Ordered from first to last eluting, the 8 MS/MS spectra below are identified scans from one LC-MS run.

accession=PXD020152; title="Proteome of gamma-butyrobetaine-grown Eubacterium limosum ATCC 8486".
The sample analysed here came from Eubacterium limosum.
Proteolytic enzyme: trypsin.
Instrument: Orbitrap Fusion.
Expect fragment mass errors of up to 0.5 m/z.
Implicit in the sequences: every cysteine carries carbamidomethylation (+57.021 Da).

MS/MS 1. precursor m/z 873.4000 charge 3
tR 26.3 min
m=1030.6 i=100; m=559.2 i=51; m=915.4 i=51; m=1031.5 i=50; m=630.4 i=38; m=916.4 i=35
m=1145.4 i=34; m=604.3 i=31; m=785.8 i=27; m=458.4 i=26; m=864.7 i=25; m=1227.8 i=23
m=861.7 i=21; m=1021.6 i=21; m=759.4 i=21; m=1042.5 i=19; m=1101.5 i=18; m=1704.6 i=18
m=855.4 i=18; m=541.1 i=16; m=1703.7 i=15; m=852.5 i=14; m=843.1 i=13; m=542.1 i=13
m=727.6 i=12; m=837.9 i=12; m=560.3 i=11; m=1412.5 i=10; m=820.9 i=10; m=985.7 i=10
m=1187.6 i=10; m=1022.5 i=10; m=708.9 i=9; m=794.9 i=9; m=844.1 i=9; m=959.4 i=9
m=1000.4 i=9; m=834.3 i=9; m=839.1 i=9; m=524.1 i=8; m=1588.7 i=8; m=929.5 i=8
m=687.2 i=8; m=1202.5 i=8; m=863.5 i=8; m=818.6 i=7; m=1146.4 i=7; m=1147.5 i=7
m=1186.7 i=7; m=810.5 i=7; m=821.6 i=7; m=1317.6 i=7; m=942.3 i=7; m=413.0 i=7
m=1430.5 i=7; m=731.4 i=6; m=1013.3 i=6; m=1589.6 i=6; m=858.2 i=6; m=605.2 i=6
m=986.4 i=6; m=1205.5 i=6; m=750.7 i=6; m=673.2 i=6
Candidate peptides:
1. NNTTQPGDTAGMEVTADPSTPEGTVK, 99%
Assigned peaks:
m/z 458.4: y9 2+
m/z 559.2: b5
m/z 560.3: b5 13C
m/z 630.4: y6
m/z 708.9: b14 2+
m/z 731.4: y7
m/z 759.4: b15 2+
m/z 785.8: b16-H2O 2+
m/z 794.9: b16 2+
m/z 818.6: y8
m/z 852.5: b17 2+
m/z 915.4: y9
m/z 916.4: y9 13C
m/z 929.5: b9
m/z 1000.4: b10
m/z 1021.6: y21-H2O 2+
m/z 1030.6: y21 2+ or y10
m/z 1101.5: y11
m/z 1145.4: y23 2+
m/z 1186.7: y24-H2O 2+
m/z 1202.5: y12
m/z 1227.8: b25-H2O 2+
m/z 1317.6: b13
m/z 1588.7: b16
m/z 1589.6: b16 13C
m/z 1703.7: b17
m/z 1704.6: b17 13C

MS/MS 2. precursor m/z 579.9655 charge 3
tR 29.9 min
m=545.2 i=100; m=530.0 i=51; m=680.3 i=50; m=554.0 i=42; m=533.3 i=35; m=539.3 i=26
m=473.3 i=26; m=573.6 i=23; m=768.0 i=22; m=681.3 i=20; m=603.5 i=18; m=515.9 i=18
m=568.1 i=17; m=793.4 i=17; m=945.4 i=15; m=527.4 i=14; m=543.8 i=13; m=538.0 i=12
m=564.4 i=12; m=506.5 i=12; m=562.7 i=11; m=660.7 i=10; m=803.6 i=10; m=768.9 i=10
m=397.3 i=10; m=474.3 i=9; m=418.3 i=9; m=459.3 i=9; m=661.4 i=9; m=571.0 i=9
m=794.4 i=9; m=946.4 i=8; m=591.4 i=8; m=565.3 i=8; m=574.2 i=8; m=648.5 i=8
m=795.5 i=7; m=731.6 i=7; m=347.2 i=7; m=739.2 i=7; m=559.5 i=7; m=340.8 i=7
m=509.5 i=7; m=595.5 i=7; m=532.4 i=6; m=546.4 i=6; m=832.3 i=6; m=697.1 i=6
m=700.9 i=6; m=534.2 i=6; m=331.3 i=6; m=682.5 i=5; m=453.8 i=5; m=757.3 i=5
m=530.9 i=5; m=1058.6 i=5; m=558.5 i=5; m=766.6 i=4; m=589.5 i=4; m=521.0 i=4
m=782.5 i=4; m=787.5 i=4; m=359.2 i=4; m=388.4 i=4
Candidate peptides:
1. YPDKAEGAILFDAATR, 99%
Assigned peaks:
m/z 347.2: y3
m/z 397.3: y7 2+
m/z 418.3: y4
m/z 453.8: y8 2+
m/z 473.3: b9 2+
m/z 530.0: b10 2+
m/z 533.3: y5
m/z 534.2: y5 13C
m/z 603.5: b11 2+
m/z 660.7: b12 2+
m/z 680.3: y6
m/z 681.3: y6 13C
m/z 782.5: b15 2+
m/z 793.4: y7
m/z 794.4: y7 13C
m/z 832.3: b8
m/z 945.4: b9
m/z 946.4: b9 13C
m/z 1058.6: b10

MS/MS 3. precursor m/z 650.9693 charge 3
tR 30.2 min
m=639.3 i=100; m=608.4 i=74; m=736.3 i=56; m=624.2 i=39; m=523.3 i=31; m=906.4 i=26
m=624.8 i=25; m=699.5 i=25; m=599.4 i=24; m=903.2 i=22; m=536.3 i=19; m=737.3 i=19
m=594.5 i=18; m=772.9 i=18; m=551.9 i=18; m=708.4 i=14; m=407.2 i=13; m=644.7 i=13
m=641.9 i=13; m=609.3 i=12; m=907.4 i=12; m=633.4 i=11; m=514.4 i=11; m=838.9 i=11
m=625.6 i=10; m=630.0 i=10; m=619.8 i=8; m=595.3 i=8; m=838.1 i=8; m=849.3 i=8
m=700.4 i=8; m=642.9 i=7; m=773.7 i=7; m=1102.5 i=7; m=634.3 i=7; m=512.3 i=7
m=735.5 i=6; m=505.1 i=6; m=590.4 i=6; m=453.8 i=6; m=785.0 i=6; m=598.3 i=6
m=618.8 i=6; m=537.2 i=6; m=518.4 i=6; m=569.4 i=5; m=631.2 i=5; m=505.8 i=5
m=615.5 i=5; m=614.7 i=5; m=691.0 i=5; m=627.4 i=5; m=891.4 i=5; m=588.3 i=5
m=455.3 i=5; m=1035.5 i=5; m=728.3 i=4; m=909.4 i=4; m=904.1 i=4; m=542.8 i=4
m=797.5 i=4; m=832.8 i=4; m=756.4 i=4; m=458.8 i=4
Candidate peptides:
1. SHPVCFSTEGISLEMEK, 99%
Assigned peaks:
m/z 407.2: y3
m/z 453.8: y8 2+
m/z 458.8: b8 2+
m/z 514.4: b9-H2O 2+
m/z 523.3: b9 2+
m/z 536.3: y4
m/z 537.2: y4 13C
m/z 551.9: b10 2+
m/z 599.4: b11-H2O 2+
m/z 608.4: b11 2+
m/z 631.2: y5-H2O
m/z 699.5: b13-H2O 2+
m/z 708.4: b13 2+
m/z 728.3: b6
m/z 736.3: y6
m/z 737.3: y6 13C
m/z 772.9: b14 2+
m/z 849.3: y7
m/z 903.2: b16 2+
m/z 906.4: y8
m/z 907.4: y8 13C
m/z 1035.5: y9
m/z 1102.5: b10

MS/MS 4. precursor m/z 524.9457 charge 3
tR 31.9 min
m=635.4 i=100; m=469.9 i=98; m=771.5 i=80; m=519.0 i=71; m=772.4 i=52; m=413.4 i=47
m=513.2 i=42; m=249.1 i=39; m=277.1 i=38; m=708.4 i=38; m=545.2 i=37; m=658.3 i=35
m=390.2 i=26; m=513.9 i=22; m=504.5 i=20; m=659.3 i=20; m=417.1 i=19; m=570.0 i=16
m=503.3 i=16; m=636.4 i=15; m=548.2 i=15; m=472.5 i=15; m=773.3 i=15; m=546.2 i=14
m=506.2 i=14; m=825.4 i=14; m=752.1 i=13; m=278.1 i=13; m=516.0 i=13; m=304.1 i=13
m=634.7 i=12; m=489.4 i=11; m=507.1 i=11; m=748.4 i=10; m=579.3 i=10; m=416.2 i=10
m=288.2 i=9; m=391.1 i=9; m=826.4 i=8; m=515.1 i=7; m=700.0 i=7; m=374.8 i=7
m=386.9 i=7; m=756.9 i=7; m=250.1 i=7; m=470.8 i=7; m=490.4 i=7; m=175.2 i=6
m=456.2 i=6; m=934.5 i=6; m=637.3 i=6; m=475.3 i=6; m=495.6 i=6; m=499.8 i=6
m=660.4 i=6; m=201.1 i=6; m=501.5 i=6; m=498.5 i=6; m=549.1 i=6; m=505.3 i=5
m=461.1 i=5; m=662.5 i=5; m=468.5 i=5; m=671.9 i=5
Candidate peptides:
1. VHITPNYLSMLER, 99%
Assigned peaks:
m/z 175.2: y1
m/z 304.1: y2
m/z 374.8: y6 2+
m/z 413.4: b7 2+
m/z 417.1: y3
m/z 456.2: y7 2+
m/z 469.9: b8 2+
m/z 504.5: b9-H2O 2+ or y8-H2O 2+
m/z 513.2: y8 2+ or b9 2+
m/z 519.0: parent-H2O 3+
m/z 548.2: y4 or b5
m/z 570.0: b10-H2O 2+
m/z 635.4: y5 or b11 2+
m/z 662.5: b6
m/z 700.0: b12 2+
m/z 748.4: y6
m/z 825.4: b7
m/z 826.4: b7 13C

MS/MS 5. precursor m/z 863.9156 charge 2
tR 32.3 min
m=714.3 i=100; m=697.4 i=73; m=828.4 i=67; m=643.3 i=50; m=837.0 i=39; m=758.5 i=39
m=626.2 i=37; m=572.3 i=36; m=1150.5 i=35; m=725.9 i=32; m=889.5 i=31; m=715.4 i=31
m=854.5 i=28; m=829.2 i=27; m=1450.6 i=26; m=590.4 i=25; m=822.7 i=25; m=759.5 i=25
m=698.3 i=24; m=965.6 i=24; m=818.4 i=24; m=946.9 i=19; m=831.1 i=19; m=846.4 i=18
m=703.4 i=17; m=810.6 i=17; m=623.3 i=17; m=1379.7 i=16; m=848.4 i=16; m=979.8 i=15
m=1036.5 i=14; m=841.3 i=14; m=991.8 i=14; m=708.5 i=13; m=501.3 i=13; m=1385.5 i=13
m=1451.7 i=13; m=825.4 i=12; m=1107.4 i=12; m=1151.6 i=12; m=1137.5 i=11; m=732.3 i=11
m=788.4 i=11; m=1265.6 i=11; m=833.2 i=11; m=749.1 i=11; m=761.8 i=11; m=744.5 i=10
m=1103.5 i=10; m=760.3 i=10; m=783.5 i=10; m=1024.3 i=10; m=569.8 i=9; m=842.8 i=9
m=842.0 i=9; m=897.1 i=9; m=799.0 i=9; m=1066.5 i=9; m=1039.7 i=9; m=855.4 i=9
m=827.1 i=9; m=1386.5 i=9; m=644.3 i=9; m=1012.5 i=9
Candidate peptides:
1. YLADNNFADLSGDALK, 99%
Assigned peaks:
m/z 572.3: y6-H2O
m/z 590.4: y6
m/z 703.4: y7
m/z 725.9: y14 2+
m/z 818.4: y8
m/z 889.5: y9
m/z 1024.3: b9
m/z 1036.5: y10
m/z 1137.5: b10
m/z 1150.5: y11
m/z 1151.6: y11 13C
m/z 1379.7: y13
m/z 1450.6: y14 or b14-NH3

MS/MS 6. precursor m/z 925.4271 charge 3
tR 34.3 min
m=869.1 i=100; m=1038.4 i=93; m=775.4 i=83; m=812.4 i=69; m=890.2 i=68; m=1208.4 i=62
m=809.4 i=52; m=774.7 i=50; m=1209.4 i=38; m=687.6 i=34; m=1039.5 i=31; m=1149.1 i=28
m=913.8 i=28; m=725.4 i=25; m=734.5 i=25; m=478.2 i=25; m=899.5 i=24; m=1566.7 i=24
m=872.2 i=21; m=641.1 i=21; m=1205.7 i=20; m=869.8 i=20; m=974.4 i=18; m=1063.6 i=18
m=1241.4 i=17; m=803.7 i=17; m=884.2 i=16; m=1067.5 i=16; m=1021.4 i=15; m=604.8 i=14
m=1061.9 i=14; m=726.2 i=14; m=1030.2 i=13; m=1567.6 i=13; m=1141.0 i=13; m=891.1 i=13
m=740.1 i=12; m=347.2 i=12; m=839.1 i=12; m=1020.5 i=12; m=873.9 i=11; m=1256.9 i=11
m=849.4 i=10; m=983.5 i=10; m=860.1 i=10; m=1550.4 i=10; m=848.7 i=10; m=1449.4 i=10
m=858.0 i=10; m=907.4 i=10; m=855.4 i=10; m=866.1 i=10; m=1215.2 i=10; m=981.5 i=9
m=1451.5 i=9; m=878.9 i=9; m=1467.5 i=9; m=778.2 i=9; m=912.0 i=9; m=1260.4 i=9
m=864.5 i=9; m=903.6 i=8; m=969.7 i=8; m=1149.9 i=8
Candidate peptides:
1. VLGGNSNTFETDMTVGINDPAYMAEK, 90%
Assigned peaks:
m/z 347.2: y3
m/z 478.2: y4
m/z 604.8: y11 2+
m/z 641.1: y5
m/z 734.5: b14 2+
m/z 774.7: b15-H2O 2+
m/z 809.4: y7
m/z 812.4: b16 2+
m/z 869.1: b17 2+
m/z 974.4: b19-H2O 2+
m/z 983.5: b19 2+
m/z 1021.4: y9-NH3
m/z 1038.4: y9
m/z 1039.5: y9 13C
m/z 1149.1: b22 2+
m/z 1205.7: b23-H2O 2+
m/z 1208.4: y11
m/z 1209.4: y11 13C
m/z 1467.5: b14
m/z 1566.7: b15
m/z 1567.6: b15 13C

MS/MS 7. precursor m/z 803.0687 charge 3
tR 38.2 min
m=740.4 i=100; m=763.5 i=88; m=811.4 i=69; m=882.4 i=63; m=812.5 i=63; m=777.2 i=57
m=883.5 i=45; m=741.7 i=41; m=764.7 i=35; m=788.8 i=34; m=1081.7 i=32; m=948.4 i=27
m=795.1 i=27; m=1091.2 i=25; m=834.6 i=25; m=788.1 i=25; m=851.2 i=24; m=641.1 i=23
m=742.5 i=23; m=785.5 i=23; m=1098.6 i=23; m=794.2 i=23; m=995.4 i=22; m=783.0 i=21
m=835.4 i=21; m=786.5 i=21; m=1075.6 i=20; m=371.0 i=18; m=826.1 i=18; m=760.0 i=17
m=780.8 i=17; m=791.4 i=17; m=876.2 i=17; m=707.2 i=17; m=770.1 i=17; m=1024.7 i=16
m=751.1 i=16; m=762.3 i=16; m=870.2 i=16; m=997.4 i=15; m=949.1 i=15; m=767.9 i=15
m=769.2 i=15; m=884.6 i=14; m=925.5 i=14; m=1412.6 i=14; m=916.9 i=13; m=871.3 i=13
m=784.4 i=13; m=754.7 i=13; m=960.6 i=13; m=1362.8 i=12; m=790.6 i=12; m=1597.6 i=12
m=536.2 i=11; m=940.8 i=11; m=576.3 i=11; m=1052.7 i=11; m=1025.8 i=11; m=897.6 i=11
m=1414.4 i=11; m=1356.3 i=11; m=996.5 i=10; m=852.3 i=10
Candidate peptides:
1. DMLDTMYAEEGVGLAAPQVGVLK, 90%
Assigned peaks:
m/z 576.3: y12 2+ or b5
m/z 707.2: b6
m/z 740.4: y7
m/z 763.5: b14 2+
m/z 769.2: y16 2+
m/z 811.4: y8
m/z 834.6: b16 2+
m/z 851.2: y17 2+
m/z 870.2: b7
m/z 882.4: y9
m/z 883.5: y9 13C
m/z 916.9: y18 2+
m/z 995.4: y10
m/z 1024.7: y20 2+
m/z 1052.7: y11
m/z 1412.6: b13

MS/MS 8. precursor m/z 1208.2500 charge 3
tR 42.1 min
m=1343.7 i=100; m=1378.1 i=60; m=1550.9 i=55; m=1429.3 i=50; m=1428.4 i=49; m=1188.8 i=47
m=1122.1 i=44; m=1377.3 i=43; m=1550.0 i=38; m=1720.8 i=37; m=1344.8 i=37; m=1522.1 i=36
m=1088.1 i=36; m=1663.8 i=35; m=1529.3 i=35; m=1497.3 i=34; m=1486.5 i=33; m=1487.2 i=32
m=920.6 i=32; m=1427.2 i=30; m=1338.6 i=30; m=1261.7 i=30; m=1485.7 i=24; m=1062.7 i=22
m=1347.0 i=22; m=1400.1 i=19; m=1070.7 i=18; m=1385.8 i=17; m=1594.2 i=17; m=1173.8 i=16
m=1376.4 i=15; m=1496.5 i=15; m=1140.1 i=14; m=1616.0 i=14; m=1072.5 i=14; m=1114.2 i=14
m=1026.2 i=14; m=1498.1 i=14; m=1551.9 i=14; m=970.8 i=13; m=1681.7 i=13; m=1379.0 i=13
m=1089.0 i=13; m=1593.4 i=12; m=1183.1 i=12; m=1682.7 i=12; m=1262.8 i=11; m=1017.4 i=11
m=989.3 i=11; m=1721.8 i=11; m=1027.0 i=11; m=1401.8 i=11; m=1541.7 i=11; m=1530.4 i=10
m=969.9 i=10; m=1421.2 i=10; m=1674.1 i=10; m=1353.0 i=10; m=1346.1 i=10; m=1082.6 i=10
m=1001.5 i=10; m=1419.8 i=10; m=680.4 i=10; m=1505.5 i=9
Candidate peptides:
1. EMTYGADGIYNEDLLVSHINSDLANDLGNLLSR, 90%
Assigned peaks:
m/z 969.9: y18 2+
m/z 1001.5: y9
m/z 1026.2: y19 2+
m/z 1072.5: y10
m/z 1082.6: y20 2+
m/z 1088.1: y30 3+
m/z 1140.1: y21 2+
m/z 1261.7: y23 2+
m/z 1400.1: y25 2+
m/z 1428.4: y26 2+
m/z 1485.7: y27 2+
m/z 1550.0: y29 2+
m/z 1681.7: y31 2+ or b31 2+